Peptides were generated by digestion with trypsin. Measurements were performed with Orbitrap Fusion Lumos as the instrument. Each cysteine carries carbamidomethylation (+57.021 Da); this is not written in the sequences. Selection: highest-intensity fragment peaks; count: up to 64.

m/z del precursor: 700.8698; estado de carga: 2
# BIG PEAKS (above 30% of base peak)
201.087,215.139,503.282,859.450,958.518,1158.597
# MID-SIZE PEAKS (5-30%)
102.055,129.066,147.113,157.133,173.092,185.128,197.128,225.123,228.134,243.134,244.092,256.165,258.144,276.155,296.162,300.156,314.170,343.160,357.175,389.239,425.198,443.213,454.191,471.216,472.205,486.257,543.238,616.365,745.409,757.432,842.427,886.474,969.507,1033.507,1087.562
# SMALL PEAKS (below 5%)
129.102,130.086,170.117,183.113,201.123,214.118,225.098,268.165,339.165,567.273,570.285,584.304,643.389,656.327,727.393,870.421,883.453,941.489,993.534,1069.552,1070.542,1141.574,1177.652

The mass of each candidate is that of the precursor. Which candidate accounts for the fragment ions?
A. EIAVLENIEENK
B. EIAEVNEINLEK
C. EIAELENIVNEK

Select B (EIAEVNEINLEK). Matched b and y ions by option: 5 for A, 14 for B and 8 for C.

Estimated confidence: confident, 99%
Identified fragments:
mz,ion
215.139,a2
859.450,y7
201.087,int. AE
958.518,y8
1158.597,y10
503.282,y4
243.134,b2
616.365,y5
296.162,b3-H2O
1087.562,y9
745.409,y6
357.175,int. NEI
102.055,a1
244.092,int. NE
389.239,y3
276.155,y2
225.123,b2-H2O
425.198,b4-H2O
314.170,b3
343.160,int. EVN
185.128,int. IA
173.092,int. AE-CO
258.144,y2-H2O
147.113,y1
486.257,y4-NH3
228.134,int. IN
443.213,b4
157.133,int. IA-CO
842.427,y7-NH3
471.216,int. NEIN
472.205,int. EVNE
300.156,int. AEV
941.489,y8-NH3
129.102,y1-H2O
1070.542,y9-NH3
727.393,y6-H2O
214.118,int. VN
339.165,int. NEI-H2O
1069.552,y9-H2O
656.327,b6
1141.574,y10-NH3
130.086,y1-NH3